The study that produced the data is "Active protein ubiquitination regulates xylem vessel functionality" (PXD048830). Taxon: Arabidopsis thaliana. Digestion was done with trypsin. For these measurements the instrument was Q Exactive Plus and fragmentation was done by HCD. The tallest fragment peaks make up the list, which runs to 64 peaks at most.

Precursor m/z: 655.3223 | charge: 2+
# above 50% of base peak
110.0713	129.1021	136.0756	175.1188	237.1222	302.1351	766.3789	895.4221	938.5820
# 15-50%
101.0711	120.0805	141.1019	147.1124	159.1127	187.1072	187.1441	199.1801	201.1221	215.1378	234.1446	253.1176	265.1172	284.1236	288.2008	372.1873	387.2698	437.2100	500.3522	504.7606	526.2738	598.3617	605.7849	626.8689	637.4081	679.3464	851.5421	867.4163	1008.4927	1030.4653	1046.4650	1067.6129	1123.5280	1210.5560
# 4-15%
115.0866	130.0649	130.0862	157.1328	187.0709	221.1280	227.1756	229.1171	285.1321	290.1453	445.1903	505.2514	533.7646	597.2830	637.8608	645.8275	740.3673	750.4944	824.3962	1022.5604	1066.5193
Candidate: VSDLESK[GG]FDR
Certainty: 99%
Chemical formula: C55H88N16O21
Monoisotopic mass: 1308.6310 Da
Explained intensity: 35%
Bond coverage: 9 of 9
Measured neutral mass: 1308.630 Da
Fragment assignments: 766.3789 is y(5)+; 895.4221 is y(6)+; 175.1188 is y(1)+; 302.1351 is b(3)+; 187.1072 is b(2)+; 1123.5280 is y(8)+; 159.1127 is a(2)+; 120.0805 is immonium F; 284.1236 is b(3)-H2O+; 1008.4927 is y(7)+; 605.7849 is y(9)++; 1210.5560 is y(9)+; 437.2100 is y(3)+; 504.7606 is y(7)++; 679.3464 is y(4)+; 445.1903 is internal SDLE; 290.1453 is y(2)+; 597.2830 is y(9)-NH3++